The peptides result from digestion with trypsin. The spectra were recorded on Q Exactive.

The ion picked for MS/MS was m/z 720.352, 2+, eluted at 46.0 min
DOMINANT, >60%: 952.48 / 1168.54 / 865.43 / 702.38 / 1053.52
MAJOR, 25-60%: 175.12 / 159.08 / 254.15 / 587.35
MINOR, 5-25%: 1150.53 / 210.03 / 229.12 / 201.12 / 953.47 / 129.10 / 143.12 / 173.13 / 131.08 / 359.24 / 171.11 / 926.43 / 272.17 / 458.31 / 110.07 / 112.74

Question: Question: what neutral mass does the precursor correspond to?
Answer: With 1.00728 as the proton mass, (m/z − 1.00728) × 2 = 1438.689 Da.

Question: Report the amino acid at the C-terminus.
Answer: Arginine, written R.

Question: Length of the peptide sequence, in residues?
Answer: A total of 13 residues.

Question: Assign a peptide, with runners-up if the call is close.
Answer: ASLDTSYDEVAIR (99%)

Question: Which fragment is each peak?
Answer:
* 131.08 = a2
* 143.12 = int. VA-CO
* 159.08 = b2
* 171.11 = int. VA
* 173.13 = int. SL-CO
* 175.12 = y1
* 201.12 = int. SL
* 229.12 = int. LD
* 254.15 = b3-H2O
* 359.24 = y3
* 458.31 = y4
* 587.35 = y5
* 702.38 = y6
* 865.43 = y7
* 952.48 = y8
* 1053.52 = y9
* 1150.53 = y10-H2O
* 1168.54 = y10